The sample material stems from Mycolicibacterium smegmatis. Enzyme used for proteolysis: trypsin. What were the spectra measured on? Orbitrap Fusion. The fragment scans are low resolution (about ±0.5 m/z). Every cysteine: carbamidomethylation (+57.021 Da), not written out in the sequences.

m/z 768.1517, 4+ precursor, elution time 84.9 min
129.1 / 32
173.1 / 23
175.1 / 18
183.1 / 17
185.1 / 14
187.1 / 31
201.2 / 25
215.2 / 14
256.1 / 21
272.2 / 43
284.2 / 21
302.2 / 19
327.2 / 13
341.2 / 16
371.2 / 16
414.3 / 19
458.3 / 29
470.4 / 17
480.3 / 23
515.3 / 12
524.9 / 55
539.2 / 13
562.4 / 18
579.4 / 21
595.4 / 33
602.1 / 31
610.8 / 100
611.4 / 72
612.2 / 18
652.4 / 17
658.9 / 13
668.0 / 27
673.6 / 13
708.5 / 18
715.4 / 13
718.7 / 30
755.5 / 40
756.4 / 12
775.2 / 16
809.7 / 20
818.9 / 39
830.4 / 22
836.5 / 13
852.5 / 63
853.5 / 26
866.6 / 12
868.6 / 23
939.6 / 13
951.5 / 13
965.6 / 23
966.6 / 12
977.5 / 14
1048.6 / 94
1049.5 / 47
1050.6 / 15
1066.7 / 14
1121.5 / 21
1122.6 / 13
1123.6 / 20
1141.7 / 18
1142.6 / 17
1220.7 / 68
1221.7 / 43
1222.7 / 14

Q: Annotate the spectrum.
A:
175.1,y1+
272.2,y2+
371.2,y3+
458.3,y4+
595.4,y5+
852.5,y8+
965.6,y9+
1066.7,y10+
1123.6,y11+
562.4,y11++
1220.7,y12+
668.0,y13++
718.7,y14++
775.2,y15++
818.9,y16++
173.1,b2+
414.3,b4+
515.3,b5+
715.4,b7+
830.4,b8+
977.5,b9+
1121.5,b11+
868.6,b17++
610.8,b12++ or y12++
853.5,y8+ isotope
966.6,y9+ isotope
1122.6,b11+ isotope
1221.7,y12+ isotope

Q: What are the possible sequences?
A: DGKLTAEDFSGVTISLTNPGTLGTVHSVPR 0.99